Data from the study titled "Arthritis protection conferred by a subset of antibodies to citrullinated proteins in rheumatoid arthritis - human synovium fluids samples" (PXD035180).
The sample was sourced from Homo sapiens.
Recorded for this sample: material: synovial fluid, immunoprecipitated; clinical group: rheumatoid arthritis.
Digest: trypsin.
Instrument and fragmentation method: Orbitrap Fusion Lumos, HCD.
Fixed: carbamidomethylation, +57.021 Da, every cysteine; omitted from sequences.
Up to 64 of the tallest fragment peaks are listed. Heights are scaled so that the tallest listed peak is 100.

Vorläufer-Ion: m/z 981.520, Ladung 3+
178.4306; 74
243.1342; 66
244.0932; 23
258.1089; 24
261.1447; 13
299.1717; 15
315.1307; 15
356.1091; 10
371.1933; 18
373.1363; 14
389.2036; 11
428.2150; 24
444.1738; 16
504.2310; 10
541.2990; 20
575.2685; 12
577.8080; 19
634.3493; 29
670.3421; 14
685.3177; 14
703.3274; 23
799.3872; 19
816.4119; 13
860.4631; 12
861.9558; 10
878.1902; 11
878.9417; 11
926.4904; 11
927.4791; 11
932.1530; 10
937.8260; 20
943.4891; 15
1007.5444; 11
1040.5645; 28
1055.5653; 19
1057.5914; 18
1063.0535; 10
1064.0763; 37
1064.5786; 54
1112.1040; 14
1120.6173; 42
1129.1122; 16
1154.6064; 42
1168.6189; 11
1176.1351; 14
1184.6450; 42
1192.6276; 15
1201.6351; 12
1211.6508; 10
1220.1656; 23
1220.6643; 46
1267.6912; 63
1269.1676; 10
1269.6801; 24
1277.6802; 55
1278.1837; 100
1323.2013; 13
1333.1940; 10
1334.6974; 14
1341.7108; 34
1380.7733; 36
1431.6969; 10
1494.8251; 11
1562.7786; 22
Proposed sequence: VAQELEEKLNILNNNYKILQADQEL - very strong, 99%
Modified residues: none; Molecular formula: C129H212N34O44; Calculated mass: 2941.5397 Da; Bond coverage: 21 of 24; Protein match: Apolipoprotein L1 (APOL1, O14791); Protein's organism: Homo sapiens; Neutral mass: 2941.538 Da; Residues the ladder does not order: V1-Q3, E24-L25
What each peak is:
b(22)++ isotope 1278.1837
y(2)-H2O 243.1342
b(11) 1267.6912
b(22)++ 1277.6802
b(18)++ isotope 1064.5786
y(10) 1220.6643
b(20)++ 1184.6450
b(10) 1154.6064
b(19)++ 1120.6173
b(18)++ 1064.0763
b(12) 1380.7733
b(23)++ 1341.7108
b(11)++ 634.3493
b(9) 1040.5645
b(22)-NH3++ isotope 1269.6801
internal-QE 258.1089
b(4) 428.2150
internal-DQ 244.0932
b(21)++ 1220.1656
y(6) 703.3274
y(13) 1562.7786
b(5) 541.2990
b(18)-NH3++ 1055.5653
b(10)++ 577.8080
b(7) 799.3872
y(3)-H2O 371.1933
y(9) 1057.5914
internal-ADQE 444.1738
b(3) 299.1717
internal-QAD 315.1307
b(16)++ 943.4891
y(20)-H2O++ 1192.6276
y(6)-H2O 685.3177
b(19)-NH3++ 1112.1040
b(6) 670.3421
internal-DQE 373.1363
b(20)-NH3++ 1176.1351
y(11) 1334.6974
y(2) 261.1447
y(7) 816.4119
y(20)++ 1201.6351
y(5) 575.2685
b(8) 927.4791
b(13) 1494.8251
b(17)++ 1007.5444
y(3) 389.2036
b(15)++ 861.9558
b(22)-NH3++ 1269.1676
y(4) 504.2310
b(23)-NH3++ 1333.1940
b(21)-NH3++ 1211.6508